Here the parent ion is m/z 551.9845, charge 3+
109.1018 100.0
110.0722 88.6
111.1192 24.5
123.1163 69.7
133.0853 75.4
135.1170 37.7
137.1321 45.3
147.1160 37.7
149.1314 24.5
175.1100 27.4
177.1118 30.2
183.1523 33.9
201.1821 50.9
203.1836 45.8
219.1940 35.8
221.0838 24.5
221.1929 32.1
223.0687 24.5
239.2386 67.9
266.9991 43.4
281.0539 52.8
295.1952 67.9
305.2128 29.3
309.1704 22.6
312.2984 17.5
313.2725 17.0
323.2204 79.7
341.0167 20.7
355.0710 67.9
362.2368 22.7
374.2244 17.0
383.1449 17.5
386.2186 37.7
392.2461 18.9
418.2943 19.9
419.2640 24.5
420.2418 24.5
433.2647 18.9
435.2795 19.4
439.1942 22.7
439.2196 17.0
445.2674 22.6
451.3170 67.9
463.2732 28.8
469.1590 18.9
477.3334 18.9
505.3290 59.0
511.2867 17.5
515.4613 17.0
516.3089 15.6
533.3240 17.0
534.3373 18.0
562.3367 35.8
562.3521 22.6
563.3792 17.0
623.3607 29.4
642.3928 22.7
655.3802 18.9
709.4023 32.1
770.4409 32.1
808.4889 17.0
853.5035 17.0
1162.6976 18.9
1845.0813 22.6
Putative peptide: [+304.2054]-SLHELFGDK[+304.2054]
How sure: 99%
Modifications: an iTRAQ 8-plex tag on the N-terminus and an iTRAQ 8-plex tag on K9
Formula: C61[13C]14H120N18[15N]2O21
Matched intensity: 20%
Bond coverage: 7 of 8
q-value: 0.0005
Protein: Albumin (ALB, A0ABI7XGQ1)
Residues the ladder does not order: G7-D8
Annotation:
| m/z | ion |
|---|---|
| 110.0722 | immonium H |
| 305.2128 | tag ion |
| 386.2186 | b4^2 |
| 392.2461 | b1 |
| 433.2647 | y5-H2O^2 |
| 451.3170 | y1 |
| 477.3334 | a2 |
| 505.3290 | b2 |
| 623.3607 | y3 |
| 642.3928 | b3 |
| 770.4409 | y4 |

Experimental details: The analysed material came from Felis catus. Sample conditions: time: 7 days post-infection. Enzymatic digestion was performed using trypsin. The mass spectrometer was TripleTOF 5600.